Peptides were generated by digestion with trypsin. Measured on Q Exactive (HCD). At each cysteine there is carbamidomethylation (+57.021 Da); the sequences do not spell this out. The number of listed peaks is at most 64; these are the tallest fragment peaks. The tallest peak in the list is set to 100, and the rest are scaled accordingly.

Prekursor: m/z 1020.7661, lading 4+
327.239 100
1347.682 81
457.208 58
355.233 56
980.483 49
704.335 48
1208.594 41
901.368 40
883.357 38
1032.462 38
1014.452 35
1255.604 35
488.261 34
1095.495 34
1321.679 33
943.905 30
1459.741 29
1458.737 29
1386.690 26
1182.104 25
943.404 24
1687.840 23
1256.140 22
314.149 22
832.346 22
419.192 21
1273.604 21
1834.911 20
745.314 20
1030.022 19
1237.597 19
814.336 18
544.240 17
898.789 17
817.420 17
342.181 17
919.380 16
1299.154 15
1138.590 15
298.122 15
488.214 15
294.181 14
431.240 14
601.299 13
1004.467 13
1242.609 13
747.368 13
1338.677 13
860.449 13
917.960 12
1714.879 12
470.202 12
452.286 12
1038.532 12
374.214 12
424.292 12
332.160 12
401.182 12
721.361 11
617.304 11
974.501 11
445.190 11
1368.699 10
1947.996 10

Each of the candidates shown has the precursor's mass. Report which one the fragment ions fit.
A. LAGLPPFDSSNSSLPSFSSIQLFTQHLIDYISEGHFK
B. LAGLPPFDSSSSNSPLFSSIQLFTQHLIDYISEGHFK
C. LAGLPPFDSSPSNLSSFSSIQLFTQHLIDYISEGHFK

Answer A: LAGLPPFDSSNSSLPSFSSIQLFTQHLIDYISEGHFK. The number of matched b and y ions is 26 for A, 23 for B and 23 for C.

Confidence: firm, 99%
Fragment assignments:
mz,ion
294.18,y2
431.24,y3
488.26,y4
617.30,y5
704.34,y6
817.42,y7
980.48,y8
1208.59,y10
1321.68,y11
1458.74,y12
1687.84,y14
1834.91,y15
917.96,y15^2+
1948.00,y16
974.50,y16^2+
1038.53,y17^2+
1138.59,y19^2+
1182.10,y20^2+
1299.15,y22^2+
1347.68,y23^2+
898.79,y23^3+
1242.61,y33^3+
355.23,b4
452.29,b5
1273.60,b13
1386.69,b14
721.36,y12-17^2+
1030.02,y17-17^2+
1338.68,y23-18^2+
1255.60,b13-18
327.24,a4
424.29,a5
314.15,internal-PSF-18
332.16,internal-PSF
342.18,internal-PPF
419.19,internal-PSFS
457.21,internal-PPFD
544.24,internal-PPFDS
1459.74,y12 isotope